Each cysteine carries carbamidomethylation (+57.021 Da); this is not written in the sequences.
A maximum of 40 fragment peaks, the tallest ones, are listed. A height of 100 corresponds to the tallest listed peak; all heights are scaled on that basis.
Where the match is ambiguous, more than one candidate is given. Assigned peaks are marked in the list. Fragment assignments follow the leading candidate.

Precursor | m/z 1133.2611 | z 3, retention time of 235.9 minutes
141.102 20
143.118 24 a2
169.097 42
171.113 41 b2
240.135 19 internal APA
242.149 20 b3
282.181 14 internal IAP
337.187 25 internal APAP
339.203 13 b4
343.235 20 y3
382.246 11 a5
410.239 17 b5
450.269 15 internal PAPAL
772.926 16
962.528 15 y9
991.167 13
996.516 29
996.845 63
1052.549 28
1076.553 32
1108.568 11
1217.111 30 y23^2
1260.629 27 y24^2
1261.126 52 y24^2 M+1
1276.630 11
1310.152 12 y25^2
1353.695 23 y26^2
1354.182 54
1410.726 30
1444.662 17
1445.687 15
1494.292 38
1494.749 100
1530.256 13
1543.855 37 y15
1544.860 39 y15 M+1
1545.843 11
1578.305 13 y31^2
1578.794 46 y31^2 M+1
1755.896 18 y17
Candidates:
#1 GIAPAPALSVSPQNNHSPDPGLSNLAASYLNPVK picked at isotope +1 (prob. 85%)
Modified residues: none
Formula: C150H238N42O48
Calculated monoisotopic mass: 3395.7474 Da
Matched intensity: 49%
Bond coverage: 12 of 33
Species: Homo sapiens
Precursor neutral mass: 3396.761 Da (M+1 peak)
Order taken from the database: G1-I2, P6-L8, P12-S17, P18-D19, P20-L25, A26-N31, P32-K34

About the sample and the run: Species sampled: Homo sapiens. Sample conditions: fraction: 05. Proteolytic enzyme: trypsin. Ions fragmented via HCD.